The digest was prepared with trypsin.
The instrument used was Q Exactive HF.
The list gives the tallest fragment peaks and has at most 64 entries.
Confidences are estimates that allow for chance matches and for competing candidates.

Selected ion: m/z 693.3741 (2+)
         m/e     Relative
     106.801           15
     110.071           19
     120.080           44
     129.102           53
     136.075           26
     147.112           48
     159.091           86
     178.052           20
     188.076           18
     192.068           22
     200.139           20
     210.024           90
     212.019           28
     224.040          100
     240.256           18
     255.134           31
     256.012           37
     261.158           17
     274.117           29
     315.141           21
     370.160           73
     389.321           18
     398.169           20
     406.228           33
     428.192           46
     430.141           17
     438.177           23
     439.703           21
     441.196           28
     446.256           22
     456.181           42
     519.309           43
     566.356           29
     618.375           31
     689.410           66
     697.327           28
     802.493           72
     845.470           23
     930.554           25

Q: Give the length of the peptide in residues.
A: Residue count: 13.

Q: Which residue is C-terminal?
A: K, that is, lysine.

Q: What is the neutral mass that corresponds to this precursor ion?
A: The m/z less the proton mass (1.00728), all multiplied by 2, is 1384.734 Da.

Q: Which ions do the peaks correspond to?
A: 147.112 is y1, 406.228 is y4, 519.309 is y5, 618.375 is y6, 689.410 is y7, 802.493 is y8, 930.554 is y9, 456.181 is b4, 697.327 is b6, 129.102 is y1-H2O, 200.139 is y2-H2O, 438.177 is b4-H2O, 428.192 is a4, 159.091 is imm. W

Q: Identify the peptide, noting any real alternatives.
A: (-17.03)-QASWQLAVLSTAK (confidence 99%)

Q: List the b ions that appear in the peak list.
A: b4 and b6.

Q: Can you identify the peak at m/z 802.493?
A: The signal at m/z 802.493 is annotated y8: the last 8 residues (LAVLSTAK), charge 1+.